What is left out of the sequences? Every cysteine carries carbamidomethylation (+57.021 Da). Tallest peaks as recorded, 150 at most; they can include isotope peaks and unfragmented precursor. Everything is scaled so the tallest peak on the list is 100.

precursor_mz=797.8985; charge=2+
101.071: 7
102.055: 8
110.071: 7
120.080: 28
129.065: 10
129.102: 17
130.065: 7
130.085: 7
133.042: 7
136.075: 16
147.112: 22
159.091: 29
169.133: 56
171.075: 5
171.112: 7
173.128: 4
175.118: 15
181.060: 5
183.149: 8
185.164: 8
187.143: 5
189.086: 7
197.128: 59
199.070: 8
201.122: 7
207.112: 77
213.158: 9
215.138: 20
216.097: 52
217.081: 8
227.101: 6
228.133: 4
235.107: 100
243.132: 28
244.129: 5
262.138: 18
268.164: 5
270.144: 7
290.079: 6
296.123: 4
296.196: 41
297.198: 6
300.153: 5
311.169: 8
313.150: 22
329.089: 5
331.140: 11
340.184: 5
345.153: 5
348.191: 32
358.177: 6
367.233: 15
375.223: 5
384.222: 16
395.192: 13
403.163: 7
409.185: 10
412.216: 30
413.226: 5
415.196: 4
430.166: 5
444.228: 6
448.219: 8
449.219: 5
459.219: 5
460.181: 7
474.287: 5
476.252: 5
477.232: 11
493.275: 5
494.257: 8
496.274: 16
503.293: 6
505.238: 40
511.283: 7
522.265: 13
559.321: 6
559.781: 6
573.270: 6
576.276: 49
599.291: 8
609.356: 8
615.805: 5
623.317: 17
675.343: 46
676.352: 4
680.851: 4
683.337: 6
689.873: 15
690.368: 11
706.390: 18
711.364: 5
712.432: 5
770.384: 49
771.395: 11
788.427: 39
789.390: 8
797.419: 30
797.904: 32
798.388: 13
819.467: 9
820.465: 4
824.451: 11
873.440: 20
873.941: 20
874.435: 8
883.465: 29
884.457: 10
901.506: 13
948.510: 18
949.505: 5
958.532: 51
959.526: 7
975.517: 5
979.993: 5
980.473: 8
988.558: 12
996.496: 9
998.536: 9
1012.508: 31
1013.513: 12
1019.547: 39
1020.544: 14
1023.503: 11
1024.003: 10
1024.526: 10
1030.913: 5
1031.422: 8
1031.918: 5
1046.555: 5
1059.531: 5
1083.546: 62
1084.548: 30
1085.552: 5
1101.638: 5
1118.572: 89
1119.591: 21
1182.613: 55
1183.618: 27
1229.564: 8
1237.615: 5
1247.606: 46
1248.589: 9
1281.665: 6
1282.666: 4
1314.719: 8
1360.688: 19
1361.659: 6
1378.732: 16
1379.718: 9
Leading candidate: SFLECGLIVAGWDK [99%]
Chemical formula: C73H111N17O21S | Calculated monoisotopic mass: 1593.7861 Da | Explained intensity: 35% | Bond coverage: 12 of 13 | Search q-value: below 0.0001 | Observed mass: 1593.782 Da
Peak assignments: y1 at 147.112, y2 at 262.138, y3 at 448.219, y4 at 505.238, y5 at 576.276, y6 at 675.343, y7 at 788.427, y8 at 901.506, y9 at 958.532, y10 at 1118.572, y10(2+) at 559.781, y11 at 1247.606, y12 at 1360.688, y12(2+) at 680.851, b2 at 235.107, b3 at 348.191, b4 at 477.232, y1-H2O at 129.102, y1-NH3 at 130.085, y2-H2O at 244.129, b4-H2O at 459.219, a2 at 207.112, p-NH3(2+) at 789.390, int. VAG at 228.133, int. CGL at 331.140, int. LEC at 403.163, int. CGLI at 444.228, int. LECG at 460.181, imm E at 102.055, imm F at 120.080, imm C(cam) at 133.042, imm W at 159.091, y6+i at 676.352

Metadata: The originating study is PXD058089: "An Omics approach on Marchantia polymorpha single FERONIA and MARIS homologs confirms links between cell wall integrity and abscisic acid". Sample from Marchantia polymorpha. Experimental condition: run type: fraction series; material: thallus with rhizoids; pooled conditions: Tak-1, Tak-2, Mpfer-1, Mpmri-1; extract: strong cation exchange fractionation; fraction: SCX fraction 8. Cleaved with trypsin. MS/MS on Q Exactive Plus, fragmentation by HCD.